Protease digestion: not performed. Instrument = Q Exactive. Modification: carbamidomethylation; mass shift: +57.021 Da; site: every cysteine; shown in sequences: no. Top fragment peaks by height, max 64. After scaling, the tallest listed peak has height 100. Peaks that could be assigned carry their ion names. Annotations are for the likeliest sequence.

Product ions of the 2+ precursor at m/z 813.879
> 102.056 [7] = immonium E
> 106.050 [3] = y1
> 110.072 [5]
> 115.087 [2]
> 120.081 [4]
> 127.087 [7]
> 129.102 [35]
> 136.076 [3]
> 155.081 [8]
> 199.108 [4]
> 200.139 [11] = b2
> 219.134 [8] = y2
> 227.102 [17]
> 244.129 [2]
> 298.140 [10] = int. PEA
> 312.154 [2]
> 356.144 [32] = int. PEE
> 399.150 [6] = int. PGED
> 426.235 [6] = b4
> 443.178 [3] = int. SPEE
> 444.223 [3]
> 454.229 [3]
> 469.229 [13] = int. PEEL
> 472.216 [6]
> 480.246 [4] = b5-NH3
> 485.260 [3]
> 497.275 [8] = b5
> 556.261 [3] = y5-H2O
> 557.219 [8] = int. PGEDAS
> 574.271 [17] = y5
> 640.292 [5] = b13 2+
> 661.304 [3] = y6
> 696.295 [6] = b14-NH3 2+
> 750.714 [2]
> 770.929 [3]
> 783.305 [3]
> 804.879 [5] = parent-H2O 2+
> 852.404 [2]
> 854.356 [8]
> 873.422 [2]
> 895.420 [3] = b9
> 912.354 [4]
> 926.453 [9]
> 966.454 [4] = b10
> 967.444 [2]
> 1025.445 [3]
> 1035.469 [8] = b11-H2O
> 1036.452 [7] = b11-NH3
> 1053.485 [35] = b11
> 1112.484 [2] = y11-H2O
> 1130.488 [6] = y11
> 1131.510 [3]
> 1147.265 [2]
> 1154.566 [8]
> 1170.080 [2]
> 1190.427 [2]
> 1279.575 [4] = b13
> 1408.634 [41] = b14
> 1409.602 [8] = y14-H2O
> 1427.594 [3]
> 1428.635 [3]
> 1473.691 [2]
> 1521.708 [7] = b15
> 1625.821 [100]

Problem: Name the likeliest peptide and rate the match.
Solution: AKPEAPGEDASPEELS, probability 99%

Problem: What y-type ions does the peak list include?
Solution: y1, y2, y5, y6 and y11.